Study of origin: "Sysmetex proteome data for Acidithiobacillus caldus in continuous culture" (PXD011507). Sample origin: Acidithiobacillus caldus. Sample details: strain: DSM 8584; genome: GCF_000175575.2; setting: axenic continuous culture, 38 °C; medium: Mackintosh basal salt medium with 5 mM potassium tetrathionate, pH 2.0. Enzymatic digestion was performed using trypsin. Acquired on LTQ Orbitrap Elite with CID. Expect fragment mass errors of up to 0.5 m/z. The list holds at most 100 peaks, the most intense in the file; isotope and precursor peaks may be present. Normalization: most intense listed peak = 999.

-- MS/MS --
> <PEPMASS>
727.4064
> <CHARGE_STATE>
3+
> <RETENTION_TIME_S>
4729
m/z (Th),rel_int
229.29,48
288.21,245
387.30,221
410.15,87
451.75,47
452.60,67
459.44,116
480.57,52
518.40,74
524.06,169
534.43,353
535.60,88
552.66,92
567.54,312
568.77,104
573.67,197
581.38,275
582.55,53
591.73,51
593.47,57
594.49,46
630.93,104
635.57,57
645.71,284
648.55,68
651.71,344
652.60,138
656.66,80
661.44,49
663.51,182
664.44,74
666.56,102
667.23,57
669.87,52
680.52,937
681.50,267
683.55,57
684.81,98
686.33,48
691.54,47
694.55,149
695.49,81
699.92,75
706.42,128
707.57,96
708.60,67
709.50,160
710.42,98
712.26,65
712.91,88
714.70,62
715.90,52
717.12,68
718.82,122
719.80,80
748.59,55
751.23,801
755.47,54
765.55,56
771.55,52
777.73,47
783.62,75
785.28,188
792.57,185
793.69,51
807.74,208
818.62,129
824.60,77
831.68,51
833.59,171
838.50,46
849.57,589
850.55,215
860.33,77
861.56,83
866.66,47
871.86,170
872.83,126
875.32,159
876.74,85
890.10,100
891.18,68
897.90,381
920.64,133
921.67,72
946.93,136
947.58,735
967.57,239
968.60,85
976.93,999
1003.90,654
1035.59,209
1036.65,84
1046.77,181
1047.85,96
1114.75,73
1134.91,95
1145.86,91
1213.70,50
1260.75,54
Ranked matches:
- VEPLGAIPVAVVDAGEEFVLR [99%]
PTMs: none
Explained intensity: 56%
Backbone bonds with an ion: 15 of 20
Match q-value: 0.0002
Protein match: Phosphate acetyltransferase (BAE27_13435, A0A1E7YSK6)
Taxon: Acidithiobacillus caldus
Assignments: 288.21 (y2), 387.30 (y3), 534.43 (y4), 663.51 (y5), 792.57 (y6), 849.57 (y7), 920.64 (y8), 1035.59 (y9), 518.40 (y9++), 751.23 (y14++), 807.74 (y15++), 871.86 (y17++), 976.93 (y19++), 229.29 (b2), 567.54 (b6), 680.52 (b7), 876.74 (b9), 1046.77 (b11), 524.06 (b11++), 1145.86 (b12), 573.67 (b12++), 1260.75 (b13), 630.93 (b13++), 666.56 (b14++), 897.90 (b18++), 1003.90 (b20++), 535.60 (y4 iso1), 664.44 (y5 iso1), 681.50 (b7 iso1), 793.69 (y6 iso1), 850.55 (y7 iso1), 921.67 (y8 iso1), 1036.65 (y9 iso1), 1047.85 (b11 iso1)